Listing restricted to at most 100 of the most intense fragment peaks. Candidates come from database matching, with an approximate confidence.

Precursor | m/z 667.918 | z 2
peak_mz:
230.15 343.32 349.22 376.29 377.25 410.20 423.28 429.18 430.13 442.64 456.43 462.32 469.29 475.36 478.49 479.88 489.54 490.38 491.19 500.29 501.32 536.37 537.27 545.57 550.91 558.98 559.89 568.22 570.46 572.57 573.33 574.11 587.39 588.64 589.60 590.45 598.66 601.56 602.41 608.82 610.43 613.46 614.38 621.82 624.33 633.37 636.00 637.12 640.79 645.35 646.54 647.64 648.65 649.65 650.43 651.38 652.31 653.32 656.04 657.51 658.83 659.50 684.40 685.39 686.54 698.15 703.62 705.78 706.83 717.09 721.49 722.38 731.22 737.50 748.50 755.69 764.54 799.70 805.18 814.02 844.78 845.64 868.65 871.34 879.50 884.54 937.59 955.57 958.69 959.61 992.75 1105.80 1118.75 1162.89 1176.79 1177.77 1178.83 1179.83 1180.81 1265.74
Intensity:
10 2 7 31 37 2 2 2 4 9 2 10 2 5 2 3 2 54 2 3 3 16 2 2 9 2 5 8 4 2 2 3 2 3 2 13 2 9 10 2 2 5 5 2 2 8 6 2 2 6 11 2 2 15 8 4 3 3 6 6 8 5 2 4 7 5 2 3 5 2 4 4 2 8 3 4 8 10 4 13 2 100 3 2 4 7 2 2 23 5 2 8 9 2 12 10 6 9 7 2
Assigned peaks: 376.29 y(1), 536.37 y(2), 649.65 y(3), 748.50 y(4), 845.64 y(5), 958.69 y(6), 377.25 b(1), 490.38 b(2), 686.54 b(4), 799.70 b(5), 349.22 a(1), 462.32 a(2), 491.19 b(2) isotope, 537.27 y(2) isotope
First choice: [TMT6plex]-FLPVIC[Carbamidomethyl]K[TMT6plex], probability 99%
Intensity explained: 45% | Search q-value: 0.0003 | From protein: Nuclear factor of activated T-cells, cytoplasmic 4 (NFATC4, Q14934) | Protein positions: 683-689 | Protein's organism: Homo sapiens

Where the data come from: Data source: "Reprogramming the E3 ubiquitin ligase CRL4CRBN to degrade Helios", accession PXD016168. The analysed material came from Homo sapiens. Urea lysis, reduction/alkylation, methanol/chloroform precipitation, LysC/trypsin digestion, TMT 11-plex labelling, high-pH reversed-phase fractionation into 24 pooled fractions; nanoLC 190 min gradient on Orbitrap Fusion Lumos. The sample: run type: fraction series; strain: Jurkat; material: cells; health: T-cell acute lymphoblastic leukemia cell line; time: 4 hours; tmt channels: vehicle (DMSO) x3, ALV1 1 µM, ALV2 1 µM; fraction: 18. Cleavage enzyme: trypsin. Recorded with CID fragmentation (instrument: Orbitrap Fusion Lumos). MS2 resolution: low (0.5 m/z tolerance).